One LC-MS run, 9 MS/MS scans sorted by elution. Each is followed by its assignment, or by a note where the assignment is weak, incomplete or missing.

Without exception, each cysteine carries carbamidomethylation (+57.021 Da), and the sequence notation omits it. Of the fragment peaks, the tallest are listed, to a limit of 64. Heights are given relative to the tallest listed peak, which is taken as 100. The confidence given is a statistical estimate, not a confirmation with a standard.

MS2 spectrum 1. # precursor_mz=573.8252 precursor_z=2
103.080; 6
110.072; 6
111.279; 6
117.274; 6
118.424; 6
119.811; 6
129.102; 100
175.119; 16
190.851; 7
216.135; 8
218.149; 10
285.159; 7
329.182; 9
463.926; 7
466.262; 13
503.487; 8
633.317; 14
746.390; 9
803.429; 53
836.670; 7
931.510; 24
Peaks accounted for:
175.119,y1 +R
633.317,y5
746.390,y6 +I
803.429,y7 +G
931.510,y8 +K
466.262,y8++
216.135,b2 +SK
First choice: SKKGIEESLR [99%]
Monoisotopic mass: 1145.6404 Da | Explained intensity: 41% | Taxon: Homo sapiens

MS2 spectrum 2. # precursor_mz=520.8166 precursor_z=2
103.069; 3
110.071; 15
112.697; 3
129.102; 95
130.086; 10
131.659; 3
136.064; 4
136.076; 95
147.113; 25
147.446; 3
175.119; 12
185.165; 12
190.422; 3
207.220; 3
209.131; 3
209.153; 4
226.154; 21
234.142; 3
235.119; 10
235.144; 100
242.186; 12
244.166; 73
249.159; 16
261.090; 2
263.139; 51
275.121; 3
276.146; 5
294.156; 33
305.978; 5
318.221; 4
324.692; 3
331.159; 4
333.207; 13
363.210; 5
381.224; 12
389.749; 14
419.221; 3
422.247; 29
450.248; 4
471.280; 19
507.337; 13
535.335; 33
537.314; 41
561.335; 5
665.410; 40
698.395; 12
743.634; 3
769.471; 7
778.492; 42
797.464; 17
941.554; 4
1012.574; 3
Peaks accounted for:
147.113,y1 +K
244.166,y2 +P
381.224,y3 +H
537.314,y5 +GV
665.410,y6 +K
333.207,y6++
778.492,y7 +L
389.749,y7++
941.554,y8 +Y
471.280,y8++
263.139,b2 +VY
561.335,b5 +LKG
797.464,b7 +VH
129.102,y1-H2O
130.086,y1-NH3
226.154,y2-H2O
363.210,y3-H2O
324.692,y6-NH3++
235.144,a2
769.471,a7
235.119,HP internal
242.186,LK internal
294.156,GVH internal
422.247,KGVH internal
110.071,Imm-H
136.076,Imm-Y
First choice: VYLKGVHPK [99%]
Monoisotopic mass: 1039.6179 Da | Explained intensity: 82% | Taxon: Homo sapiens

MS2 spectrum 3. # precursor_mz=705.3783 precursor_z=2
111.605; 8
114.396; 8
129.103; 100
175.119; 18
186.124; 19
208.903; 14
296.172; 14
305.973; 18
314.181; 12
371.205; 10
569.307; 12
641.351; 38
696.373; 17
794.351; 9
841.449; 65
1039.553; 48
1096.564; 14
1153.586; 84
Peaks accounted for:
175.119,y1 +R
841.449,y7
1039.553,y9 +PT
1096.564,y10 +G
1153.586,y11 +G
641.351,y12++ +K
314.181,b4
371.205,b5 +G
569.307,b7 +PT
296.172,b4-H2O
696.373,precursor-H2O++
186.124,GK internal
First choice: AGKGGPTPQEAIQR [90%]
Monoisotopic mass: 1408.7423 Da | Explained intensity: 69% | Taxon: Homo sapiens

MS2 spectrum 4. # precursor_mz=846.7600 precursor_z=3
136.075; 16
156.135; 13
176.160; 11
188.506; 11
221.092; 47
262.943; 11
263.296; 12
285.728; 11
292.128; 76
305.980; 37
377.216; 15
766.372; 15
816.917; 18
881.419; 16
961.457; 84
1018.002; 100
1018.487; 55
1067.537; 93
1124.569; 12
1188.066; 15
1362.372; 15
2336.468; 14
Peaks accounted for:
816.917,y14++
961.457,y16++ +CE
1018.002,y17++ +I
1067.537,y18++ +V
221.092,b2 +YG
292.128,b3 +A
136.075,Imm-Y
First choice: YGALVICETSEQKTNLEDVGRR [90%]
Monoisotopic mass: 2537.2544 Da | Explained intensity: 62% | Taxon: Homo sapiens

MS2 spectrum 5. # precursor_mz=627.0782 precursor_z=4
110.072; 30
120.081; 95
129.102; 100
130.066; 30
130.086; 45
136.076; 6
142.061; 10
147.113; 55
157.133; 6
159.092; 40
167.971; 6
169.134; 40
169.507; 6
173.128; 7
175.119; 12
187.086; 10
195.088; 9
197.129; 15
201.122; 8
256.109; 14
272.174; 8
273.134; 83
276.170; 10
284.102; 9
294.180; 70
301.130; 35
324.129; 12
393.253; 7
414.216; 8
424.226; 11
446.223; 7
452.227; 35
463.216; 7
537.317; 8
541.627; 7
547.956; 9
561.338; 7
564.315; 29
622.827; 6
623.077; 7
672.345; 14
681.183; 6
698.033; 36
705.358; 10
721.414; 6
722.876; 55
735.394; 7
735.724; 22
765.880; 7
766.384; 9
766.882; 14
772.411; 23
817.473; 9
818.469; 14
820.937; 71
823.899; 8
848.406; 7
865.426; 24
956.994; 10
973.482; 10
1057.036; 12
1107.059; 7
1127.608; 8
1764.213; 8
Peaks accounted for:
147.113,y1 +K
294.180,y2 +F
393.253,y3 +V
197.129,y3++
561.338,y5 +PA
1127.608,y10
564.315,y10++
672.345,y12++ +SE
722.876,y13++ +T
772.411,y14++ +V
820.937,y15++ +P
698.033,y19+++
735.724,y20+++ +L
301.130,b2 +NW
414.216,b3 +L
865.426,b7
1057.036,b19++
129.102,y1-H2O
130.086,y1-NH3
276.170,y2-H2O
973.482,y18-H2O++
284.102,b2-NH3
848.406,b7-NH3
273.134,a2
622.827,precursor-NH3++++
173.128,VT-CO internal
195.088,GH internal
201.122,VT internal
324.129,EGH internal
452.227,KEGH internal
110.072,Imm-H
120.081,Imm-F
159.092,Imm-W
623.077,precursor-NH3++++ isotope
First choice: NWLKEGHPVTSEPSRPEPAVFK [99%]
Monoisotopic mass: 2504.2812 Da | Explained intensity: 76% | Taxon: Homo sapiens

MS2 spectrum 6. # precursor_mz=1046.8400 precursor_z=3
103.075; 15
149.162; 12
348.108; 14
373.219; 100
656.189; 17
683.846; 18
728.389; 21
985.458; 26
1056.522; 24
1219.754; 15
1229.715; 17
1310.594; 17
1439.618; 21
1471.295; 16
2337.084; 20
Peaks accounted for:
373.219,y3 +PTR
1310.594,y11
1439.618,y12 +E
985.458,y18++
1056.522,b10
683.846,b14-H2O++
First choice: VAIDRGTEVDIASGMAIEGMCYAQNIPTR [60%]

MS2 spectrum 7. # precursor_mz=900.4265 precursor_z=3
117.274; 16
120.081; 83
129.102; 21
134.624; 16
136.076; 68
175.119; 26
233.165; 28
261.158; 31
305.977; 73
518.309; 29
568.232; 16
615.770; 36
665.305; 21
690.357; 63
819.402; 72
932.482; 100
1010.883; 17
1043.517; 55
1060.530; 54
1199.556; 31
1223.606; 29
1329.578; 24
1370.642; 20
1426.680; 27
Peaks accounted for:
175.119,y1 +R
518.309,y4 +MVL
690.357,y6 +GD
819.402,y7 +E
932.482,y8 +L
1060.530,y9 +Q
1223.606,y10 +Y
615.770,b10++
1329.578,b11 +V
665.305,b11++
1043.517,y9-NH3
120.081,Imm-F
136.076,Imm-Y
First choice: KDYHIEEGEEVFYQLEGDMVLR [90%]
Monoisotopic mass: 2698.2585 Da | Explained intensity: 69% | Taxon: Homo sapiens

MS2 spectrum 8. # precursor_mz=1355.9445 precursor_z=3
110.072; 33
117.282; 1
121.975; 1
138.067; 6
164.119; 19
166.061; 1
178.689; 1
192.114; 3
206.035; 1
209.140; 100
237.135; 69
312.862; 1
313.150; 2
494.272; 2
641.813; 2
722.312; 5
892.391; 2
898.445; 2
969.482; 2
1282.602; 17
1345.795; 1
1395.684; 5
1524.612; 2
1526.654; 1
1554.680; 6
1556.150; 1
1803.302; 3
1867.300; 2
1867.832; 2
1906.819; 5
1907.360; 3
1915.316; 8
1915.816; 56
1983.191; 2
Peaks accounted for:
494.272,y4
898.445,y8
969.482,y9 +A
1282.602,y12 +PSE
641.813,y12++
1395.684,y13 +L
1554.680,y27++
1915.316,y34++
237.135,b2 +HV
1906.819,y34-NH3++
1915.816,b17-NH3
209.140,a2
313.150,PGAS internal
110.072,Imm-H
First choice: HVPGASFFDIEECRDTASPYEMMLPSEAGFAEYVGR [60%]

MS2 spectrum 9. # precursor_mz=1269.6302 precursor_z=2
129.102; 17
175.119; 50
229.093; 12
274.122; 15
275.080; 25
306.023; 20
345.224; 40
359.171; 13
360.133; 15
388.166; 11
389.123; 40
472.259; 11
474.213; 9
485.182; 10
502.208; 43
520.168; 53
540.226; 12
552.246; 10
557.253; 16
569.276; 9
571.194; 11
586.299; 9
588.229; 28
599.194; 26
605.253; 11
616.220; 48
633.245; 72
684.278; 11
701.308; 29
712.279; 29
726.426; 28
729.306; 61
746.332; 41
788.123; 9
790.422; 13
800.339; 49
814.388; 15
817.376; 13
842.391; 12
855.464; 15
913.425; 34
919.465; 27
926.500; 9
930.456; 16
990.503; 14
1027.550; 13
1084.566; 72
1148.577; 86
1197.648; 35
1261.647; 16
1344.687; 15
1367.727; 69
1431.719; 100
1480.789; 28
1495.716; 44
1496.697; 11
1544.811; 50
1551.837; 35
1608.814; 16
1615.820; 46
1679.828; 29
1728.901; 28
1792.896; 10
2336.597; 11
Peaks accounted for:
175.119,y1 +R
345.224,y3 +GI
790.422,y7
919.465,y8 +E
990.503,y9 +A
1148.577,y11 +GT
1261.647,y12 +I
1495.716,y14 +SM[+15.9949]
1608.814,y15 +I
1679.828,y16 +A
1792.896,y17 +L
274.122,b2 +IC
388.166,b3 +N
502.208,b4 +N
633.245,b5 +M
746.332,b6 +L
930.456,b8 +LA
726.426,y7-CH4SO
855.464,y8-CH4SO
926.500,y9-CH4SO
1027.550,y10-CH4SO
1084.566,y11-CH4SO
1344.687,y13-CH4SO
1431.719,y14-CH4SO
1544.811,y15-CH4SO
485.182,b4-NH3
616.220,b5-NH3
729.306,b6-NH3
842.391,b7-NH3
913.425,b8-NH3
474.213,a4
605.253,a5
359.171,NML internal
360.133,NNM internal
389.123,CNN internal
472.259,NMLL internal
First choice: ICNNMLLAISM[+15.9949]IGTAEAM[+15.9949]NLGIR [99%]
Monoisotopic mass: 2537.2474 Da | Explained intensity: 62% | Taxon: Homo sapiens

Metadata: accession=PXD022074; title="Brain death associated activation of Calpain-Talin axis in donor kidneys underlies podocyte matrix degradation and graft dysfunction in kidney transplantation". Material from Homo sapiens was analysed. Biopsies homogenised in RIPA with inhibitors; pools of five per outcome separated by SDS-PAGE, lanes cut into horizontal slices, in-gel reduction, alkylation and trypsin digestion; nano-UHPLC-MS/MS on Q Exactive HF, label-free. Conditions of this sample: run type: fraction series; material: kidney cortex biopsy, pooled; fraction: gel slice 17. Cleavage enzyme: trypsin. Instrument = Q Exactive HF.